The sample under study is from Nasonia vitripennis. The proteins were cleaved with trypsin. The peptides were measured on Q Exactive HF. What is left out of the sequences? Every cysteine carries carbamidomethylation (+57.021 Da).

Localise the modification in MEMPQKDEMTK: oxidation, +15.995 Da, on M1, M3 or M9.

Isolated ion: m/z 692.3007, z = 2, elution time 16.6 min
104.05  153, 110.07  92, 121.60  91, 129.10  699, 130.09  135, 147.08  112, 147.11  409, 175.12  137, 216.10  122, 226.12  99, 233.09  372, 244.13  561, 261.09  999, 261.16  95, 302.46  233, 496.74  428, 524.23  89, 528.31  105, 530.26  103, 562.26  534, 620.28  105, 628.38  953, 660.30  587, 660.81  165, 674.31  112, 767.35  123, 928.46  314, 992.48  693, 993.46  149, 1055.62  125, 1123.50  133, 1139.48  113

The signal assigned to y8++ at 496.74, y6 at 767.35 and y8 at 992.48 is compatible with M9 and not with M3. Modification at M9 explains b2 at 261.09, y9++ at 562.26 and y8 at 992.48; modification at M1 does not. M9 carries the modification: MEMPQKDEM(ox)TK.

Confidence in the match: 0.99
Assignments:
ion	m/z
imm M	104.05
y1-H2O	129.10
y1-NH3	130.09
y1	147.11
internal PQ	226.12
a2	233.09
internal KD	244.13
b2	261.09
y8++	496.74
y4	524.23
y9++	562.26
precursor-CH4SO++	660.30
y6	767.35
y8-CH4SO	928.46
y8	992.48
y9	1123.50